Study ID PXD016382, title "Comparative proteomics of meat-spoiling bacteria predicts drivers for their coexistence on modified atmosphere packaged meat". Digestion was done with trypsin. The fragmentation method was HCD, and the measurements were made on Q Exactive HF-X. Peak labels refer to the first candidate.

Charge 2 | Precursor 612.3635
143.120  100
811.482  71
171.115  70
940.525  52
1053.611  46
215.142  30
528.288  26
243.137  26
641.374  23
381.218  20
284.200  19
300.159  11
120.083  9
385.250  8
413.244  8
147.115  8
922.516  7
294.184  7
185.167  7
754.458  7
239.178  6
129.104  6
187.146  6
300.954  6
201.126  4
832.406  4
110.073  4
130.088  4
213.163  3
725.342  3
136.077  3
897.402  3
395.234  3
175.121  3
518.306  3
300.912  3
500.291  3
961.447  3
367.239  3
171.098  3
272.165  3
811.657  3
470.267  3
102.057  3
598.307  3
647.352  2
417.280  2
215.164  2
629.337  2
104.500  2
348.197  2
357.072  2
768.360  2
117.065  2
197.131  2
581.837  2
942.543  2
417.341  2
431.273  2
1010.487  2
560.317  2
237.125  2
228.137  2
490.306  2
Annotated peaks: 143.120: a2, 811.482: y7, 171.115: b2, 940.525: y8, 1053.611: y9, 215.142: int. LE-CO, 528.288: y4, 243.137: int. LE, 641.374: y5, 381.218: y3, 284.200: b3, 300.159: int. LEG, 120.083: F immonium, 385.250: a4, 413.244: b4, 147.115: y1, 922.516: y8-H2O, 294.184: y2, 185.167: int. VL-CO, 754.458: y6, 129.104: y1-H2O, 130.088: y1-NH3, 213.163: int. VL, 395.234: b4-H2O, 518.306: y9-H2O++, 470.267: b5, 102.057: E immonium, 348.197: int. IFS, 431.273: int. GIIF
Candidate peptides:
#1 AVLEGIIFSFK (0.99)
Theoretical neutral mass: 1222.6962 Da
Mass error: +13.3 ppm
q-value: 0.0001
Precursor neutral mass: 1222.712 Da